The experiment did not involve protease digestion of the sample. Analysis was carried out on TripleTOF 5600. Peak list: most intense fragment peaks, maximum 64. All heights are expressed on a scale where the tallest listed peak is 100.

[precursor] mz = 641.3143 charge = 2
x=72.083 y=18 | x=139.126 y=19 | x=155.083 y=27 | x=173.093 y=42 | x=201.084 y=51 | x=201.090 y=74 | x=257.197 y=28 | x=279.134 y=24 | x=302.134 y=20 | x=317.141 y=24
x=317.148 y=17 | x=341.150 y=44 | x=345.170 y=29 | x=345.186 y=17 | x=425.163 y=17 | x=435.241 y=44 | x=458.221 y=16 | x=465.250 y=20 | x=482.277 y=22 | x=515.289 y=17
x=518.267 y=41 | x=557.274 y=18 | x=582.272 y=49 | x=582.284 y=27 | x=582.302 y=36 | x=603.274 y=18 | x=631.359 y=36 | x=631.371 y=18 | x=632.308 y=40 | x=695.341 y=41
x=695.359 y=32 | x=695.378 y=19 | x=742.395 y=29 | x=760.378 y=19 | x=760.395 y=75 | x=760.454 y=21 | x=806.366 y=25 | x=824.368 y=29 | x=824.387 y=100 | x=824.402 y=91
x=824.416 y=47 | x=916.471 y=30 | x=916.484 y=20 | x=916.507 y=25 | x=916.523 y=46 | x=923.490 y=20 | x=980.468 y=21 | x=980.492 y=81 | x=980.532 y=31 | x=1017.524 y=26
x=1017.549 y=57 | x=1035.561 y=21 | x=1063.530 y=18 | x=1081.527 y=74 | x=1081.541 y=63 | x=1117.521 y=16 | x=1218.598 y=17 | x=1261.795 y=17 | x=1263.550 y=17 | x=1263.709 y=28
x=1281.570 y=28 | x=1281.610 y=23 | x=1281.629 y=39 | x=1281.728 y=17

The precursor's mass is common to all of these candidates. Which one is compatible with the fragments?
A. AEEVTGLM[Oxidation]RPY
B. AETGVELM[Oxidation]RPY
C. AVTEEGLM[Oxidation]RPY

Which one? B, AETGVELM[Oxidation]RPY. Count of matched b and y ions: 6 for A, 10 for B and 4 for C.

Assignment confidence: secure
Peak assignments:
* 72.083 = imm. V
* 173.093 = a2
* 201.084 = b2
* 279.134 = y2
* 302.134 = b3
* 341.150 = b4-H2O
* 435.241 = y3
* 458.221 = b5
* 582.272 = y4
* 631.359 = y5-CH4SO
* 632.308 = precursor-H2O^2+
* 695.359 = y5
* 824.402 = y6
* 980.492 = y8
* 1063.530 = y9-H2O
* 1081.541 = y9